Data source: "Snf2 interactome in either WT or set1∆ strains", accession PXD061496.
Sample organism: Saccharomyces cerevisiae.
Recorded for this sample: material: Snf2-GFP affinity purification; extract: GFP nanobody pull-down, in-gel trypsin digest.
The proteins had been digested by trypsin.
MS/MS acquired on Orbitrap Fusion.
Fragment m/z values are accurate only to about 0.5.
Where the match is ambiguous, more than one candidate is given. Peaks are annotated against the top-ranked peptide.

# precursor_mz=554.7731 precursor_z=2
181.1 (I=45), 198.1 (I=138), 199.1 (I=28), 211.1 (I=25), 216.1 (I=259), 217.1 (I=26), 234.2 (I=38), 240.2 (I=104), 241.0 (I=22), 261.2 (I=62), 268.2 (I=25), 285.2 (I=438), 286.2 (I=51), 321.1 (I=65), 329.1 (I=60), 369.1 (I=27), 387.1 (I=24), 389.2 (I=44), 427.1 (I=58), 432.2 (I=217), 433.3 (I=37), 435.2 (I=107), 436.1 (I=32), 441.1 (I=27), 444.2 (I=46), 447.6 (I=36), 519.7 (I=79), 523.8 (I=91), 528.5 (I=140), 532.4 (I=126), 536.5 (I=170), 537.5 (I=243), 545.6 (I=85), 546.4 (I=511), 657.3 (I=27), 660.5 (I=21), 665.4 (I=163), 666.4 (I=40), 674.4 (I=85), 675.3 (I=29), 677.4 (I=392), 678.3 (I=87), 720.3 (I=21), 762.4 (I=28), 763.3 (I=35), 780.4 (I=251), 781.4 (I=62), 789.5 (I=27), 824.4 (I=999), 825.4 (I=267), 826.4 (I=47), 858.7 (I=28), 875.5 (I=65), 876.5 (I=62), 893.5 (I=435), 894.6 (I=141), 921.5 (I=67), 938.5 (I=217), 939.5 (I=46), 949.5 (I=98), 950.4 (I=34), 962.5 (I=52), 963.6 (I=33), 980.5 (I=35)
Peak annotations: 216.1 y2-H2O; 234.2 y2; 268.2 b2-NH3; 285.2 b2; 321.1 y3; 432.2 b3; 433.3 b3 M+1; 435.2 y4; 436.1 y4 M+1; 545.6 p-H2O++; 657.3 b5-NH3; 674.4 b5; 675.3 b5 M+1; 677.4 y6; 678.3 y6 M+1; 824.4 y7; 825.4 y7 M+1; 875.5 b7; 921.5 y8-NH3; 938.5 y8; 939.5 y8 M+1; 962.5 b8; 963.6 b8 M+1
Plausible peptides:
#1 (+57.02)-LNFNQNSSK, strong, 90%
Modified residues: carbamidomethylation on the N-terminus
Elemental formula: C46H73N15O17
Monoisotopic mass: 1107.5309 Da
Error: +0.7 ppm
Share of listed intensity explained: 50%
Cleavages seen: 7 of 8
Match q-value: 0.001
Source protein: SWI/SNF complex subunit SWI3 (SWI3, P32591)
Protein positions: 727-735
Taxon: Saccharomyces cerevisiae
Measured neutral mass: 1107.532 Da
Order taken from the database: N4-Q5